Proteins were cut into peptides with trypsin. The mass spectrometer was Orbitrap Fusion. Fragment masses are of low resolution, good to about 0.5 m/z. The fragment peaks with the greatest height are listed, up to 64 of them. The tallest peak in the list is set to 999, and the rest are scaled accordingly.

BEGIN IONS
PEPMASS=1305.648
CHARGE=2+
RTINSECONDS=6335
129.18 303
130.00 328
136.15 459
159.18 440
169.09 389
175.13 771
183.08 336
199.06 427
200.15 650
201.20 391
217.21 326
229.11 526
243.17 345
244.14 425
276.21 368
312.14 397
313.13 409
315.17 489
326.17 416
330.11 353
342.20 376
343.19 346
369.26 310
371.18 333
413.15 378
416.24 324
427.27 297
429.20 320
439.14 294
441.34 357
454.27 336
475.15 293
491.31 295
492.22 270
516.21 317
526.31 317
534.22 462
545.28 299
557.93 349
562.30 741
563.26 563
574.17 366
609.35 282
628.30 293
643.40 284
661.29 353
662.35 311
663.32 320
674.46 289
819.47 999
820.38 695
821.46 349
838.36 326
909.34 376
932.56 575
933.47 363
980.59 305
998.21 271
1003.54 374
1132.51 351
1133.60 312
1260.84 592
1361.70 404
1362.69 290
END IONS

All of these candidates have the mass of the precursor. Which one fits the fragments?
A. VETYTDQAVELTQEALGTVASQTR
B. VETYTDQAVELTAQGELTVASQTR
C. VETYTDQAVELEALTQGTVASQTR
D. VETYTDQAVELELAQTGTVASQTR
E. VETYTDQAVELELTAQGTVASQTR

A fits best.

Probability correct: 99%
Peak annotations:
136.15	immonium Y
175.13	y1
229.11	b2
276.21	y2
312.14	b3-H2O
330.11	b3
475.15	b4-H2O
491.31	y4
545.28	y5-NH3
562.30	y5
643.40	y6-H2O
661.29	y6
819.47	y8
932.56	y9
933.47	y9 M+1
1003.54	y10
1132.51	y11
1133.60	y11 M+1
1260.84	y12
1361.70	y13
1362.69	y13 M+1